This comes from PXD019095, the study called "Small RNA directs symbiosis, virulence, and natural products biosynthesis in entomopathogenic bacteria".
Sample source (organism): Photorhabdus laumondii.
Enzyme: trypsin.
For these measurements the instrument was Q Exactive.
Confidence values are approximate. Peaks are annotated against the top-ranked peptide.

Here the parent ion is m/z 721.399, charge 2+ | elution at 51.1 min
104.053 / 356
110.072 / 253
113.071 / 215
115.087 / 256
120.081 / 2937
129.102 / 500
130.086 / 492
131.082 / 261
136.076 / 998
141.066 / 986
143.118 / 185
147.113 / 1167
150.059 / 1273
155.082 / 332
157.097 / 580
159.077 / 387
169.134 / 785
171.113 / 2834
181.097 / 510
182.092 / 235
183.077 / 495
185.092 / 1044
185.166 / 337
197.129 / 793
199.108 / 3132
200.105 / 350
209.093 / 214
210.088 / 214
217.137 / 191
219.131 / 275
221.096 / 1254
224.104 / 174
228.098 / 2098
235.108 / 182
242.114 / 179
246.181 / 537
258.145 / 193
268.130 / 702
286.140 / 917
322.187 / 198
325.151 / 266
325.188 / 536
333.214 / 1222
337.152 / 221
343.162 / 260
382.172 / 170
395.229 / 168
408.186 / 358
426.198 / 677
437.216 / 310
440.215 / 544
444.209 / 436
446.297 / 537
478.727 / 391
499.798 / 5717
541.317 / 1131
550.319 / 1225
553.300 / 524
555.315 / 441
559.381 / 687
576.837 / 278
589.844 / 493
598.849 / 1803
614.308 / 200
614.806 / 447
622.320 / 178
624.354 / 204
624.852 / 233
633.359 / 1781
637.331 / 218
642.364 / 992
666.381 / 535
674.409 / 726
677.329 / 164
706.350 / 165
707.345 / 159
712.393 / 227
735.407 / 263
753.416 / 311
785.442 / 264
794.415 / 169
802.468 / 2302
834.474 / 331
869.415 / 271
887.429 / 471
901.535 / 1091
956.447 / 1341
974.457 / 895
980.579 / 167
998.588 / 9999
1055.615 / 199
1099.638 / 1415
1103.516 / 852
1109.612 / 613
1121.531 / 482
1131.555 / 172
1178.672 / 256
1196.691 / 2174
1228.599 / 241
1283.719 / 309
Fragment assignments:
- 129.102: y1-H2O
- 130.086: y1-NH3
- 131.082: a2
- 141.066: b2-H2O
- 147.113: y1
- 157.097: internal-SP-CO
- 159.077: b2
- 169.134: internal-PV-CO
- 171.113: internal-PT-CO
- 181.097: internal-PT-H2O
- 185.092: internal-SP
- 197.129: internal-PV
- 199.108: internal-PT
- 228.098: b3-H2O
- 246.181: y2
- 268.130: internal-TSP-H2O
- 286.140: internal-TSP
- 325.151: b4-H2O
- 325.188: internal-PVQ
- 333.214: y3
- 343.162: b4
- 395.229: internal-PTPV
- 426.198: b5-H2O
- 440.215: internal-PVQD
- 444.209: b5
- 446.297: y4
- 499.798: y9²⁺
- 541.317: y10-H2O²⁺
- 550.319: y10²⁺
- 553.300: internal-PVQDL
- 559.381: y5
- 589.844: y11-H2O²⁺
- 598.849: y11²⁺
- 622.320: b7-H2O
- 633.359: y12-H2O²⁺
- 642.364: y12²⁺
- 666.381: internal-PVQDLL
- 674.409: y6
- 712.393: p-H2O²⁺
- 785.442: y7-NH3
- 802.468: y7
- 901.535: y8
- 980.579: y9-H2O
- 998.588: y9
- 1099.638: y10
- 1178.672: y11-H2O
- 1196.691: y11
- 1283.719: y12
Interpretation: GTSPTPVQDLLSVK 0.99
Matched intensity: 72%
Backbone bonds with an ion: 12 of 13
Organism: Photorhabdus laumondii
Order not shown by the fragments: G1-T2